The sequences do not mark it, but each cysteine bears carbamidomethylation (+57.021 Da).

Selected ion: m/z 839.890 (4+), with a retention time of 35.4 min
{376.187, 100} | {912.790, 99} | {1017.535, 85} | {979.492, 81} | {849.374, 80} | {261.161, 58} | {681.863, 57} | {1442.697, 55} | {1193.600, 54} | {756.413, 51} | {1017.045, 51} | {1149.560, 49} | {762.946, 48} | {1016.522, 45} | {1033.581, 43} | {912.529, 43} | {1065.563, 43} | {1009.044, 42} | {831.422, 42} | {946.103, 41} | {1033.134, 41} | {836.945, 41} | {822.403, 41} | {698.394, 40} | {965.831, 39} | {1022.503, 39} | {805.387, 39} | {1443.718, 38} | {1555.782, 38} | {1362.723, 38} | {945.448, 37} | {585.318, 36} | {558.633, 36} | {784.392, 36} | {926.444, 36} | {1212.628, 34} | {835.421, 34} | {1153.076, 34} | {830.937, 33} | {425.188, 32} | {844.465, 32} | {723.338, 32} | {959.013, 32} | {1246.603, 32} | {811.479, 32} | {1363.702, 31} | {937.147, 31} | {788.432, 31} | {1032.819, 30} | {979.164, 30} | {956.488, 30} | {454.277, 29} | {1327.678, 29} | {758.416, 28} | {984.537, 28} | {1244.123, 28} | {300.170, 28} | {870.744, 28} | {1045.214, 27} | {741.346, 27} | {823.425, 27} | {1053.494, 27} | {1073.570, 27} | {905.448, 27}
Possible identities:
#1 IFDFGPAGSDHEGPNM(ox)ILDDGGDATLLMHLGK (prob. 0.90)
Mods: oxidation on M16 | Theoretical neutral mass: 3355.5489 Da | Explained intensity: 24% | Backbone bonds with an ion: 14 of 31 | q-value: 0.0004 | Source protein: Adenosylhomocysteinase (ahcY, Q1CY84) | Location: 122-153 | Organism: Myxococcus xanthus | Observed mass: 3355.531 Da | Order not fixed by the main ion series: I1-F2, P6-G8, S9-I17, G21-A24, H29-K32
Fragment assignments:
{376.187, 100} b3 | {912.790, 99} ? | {1017.535, 85} ? | {979.492, 81} ? | {849.374, 80} ? | {261.161, 58} b2 | {681.863, 57} ? | {1442.697, 55} y14 | {1193.600, 54} ? | {756.413, 51} ? | {1017.045, 51} ? | {1149.560, 49} ? | {762.946, 48} ? | {1016.522, 45} ? | {1033.581, 43} ? | {912.529, 43} y8 | {1065.563, 43} ? | {1009.044, 42} ? | {831.422, 42} ? | {946.103, 41} ? | {1033.134, 41} ? | {836.945, 41} ? | {822.403, 41} ? | {698.394, 40} y6 | {965.831, 39} ? | {1022.503, 39} ? | {805.387, 39} b8 | {1443.718, 38} ? | {1555.782, 38} y15 | {1362.723, 38} ? | {945.448, 37} y28^3+ | {585.318, 36} y5 | {558.633, 36} ? | {784.392, 36} ? | {926.444, 36} y27^3+ | {1212.628, 34} y12 | {835.421, 34} ? | {1153.076, 34} ? | {830.937, 33} ? | {425.188, 32} ? | {844.465, 32} ? | {723.338, 32} ? | {959.013, 32} ? | {1246.603, 32} ? | {811.479, 32} y7 | {1363.702, 31} ? | {937.147, 31} ? | {788.432, 31} ? | {1032.819, 30} y30^3+ | {979.164, 30} ? | {956.488, 30} ? | {454.277, 29} y4 | {1327.678, 29} y13 | {758.416, 28} ? | {984.537, 28} ? | {1244.123, 28} ? | {300.170, 28} ? | {870.744, 28} ? | {1045.214, 27} ? | {741.346, 27} ? | {823.425, 27} ? | {1053.494, 27} ? | {1073.570, 27} ? | {905.448, 27} ?

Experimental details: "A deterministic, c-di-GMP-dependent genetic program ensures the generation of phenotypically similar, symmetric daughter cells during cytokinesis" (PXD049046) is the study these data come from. Sample source (organism): Myxococcus xanthus. Experimental condition: material: cells; treatment: biotin 100 µM and cephalexin 35 µg/ml; time: 4 h; medium: 1% CTT liquid medium; extract: streptavidin enrichment of biotinylated proteins, on-bead tryptic digest. Digest: trypsin. Data were collected with HCD fragmentation on Orbitrap Exploris 480.